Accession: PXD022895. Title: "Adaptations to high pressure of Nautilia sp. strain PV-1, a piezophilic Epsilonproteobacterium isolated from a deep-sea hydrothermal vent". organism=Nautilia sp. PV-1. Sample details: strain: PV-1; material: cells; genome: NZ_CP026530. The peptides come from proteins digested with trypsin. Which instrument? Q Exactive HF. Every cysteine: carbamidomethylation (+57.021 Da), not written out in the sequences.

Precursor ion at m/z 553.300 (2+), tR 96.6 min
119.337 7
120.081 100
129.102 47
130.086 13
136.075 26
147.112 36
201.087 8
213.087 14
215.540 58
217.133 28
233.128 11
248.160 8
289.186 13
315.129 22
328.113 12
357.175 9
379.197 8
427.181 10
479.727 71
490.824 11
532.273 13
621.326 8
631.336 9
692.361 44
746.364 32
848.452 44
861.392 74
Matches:
* SGIGVAEIMTK, near certain, 99%
Mods: none; Theoretical neutral mass: 1104.5849 Da; Explained intensity: 30%; Bonds covered: 6 of 10; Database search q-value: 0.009; Protein match: Methyl-accepting chemotaxis sensory transducer (NAMH_0226, B9L7P2); Protein positions: 135-145; Order not fixed by the main ion series: S1-I3, G4-V5, E7-I8
Labelled peaks:
mz,ion
129.102,y1-H2O
130.086,y1-NH3
147.112,y1
248.160,y2
357.175,internal GVAE
379.197,y3
621.326,y5
692.361,y6
848.452,y8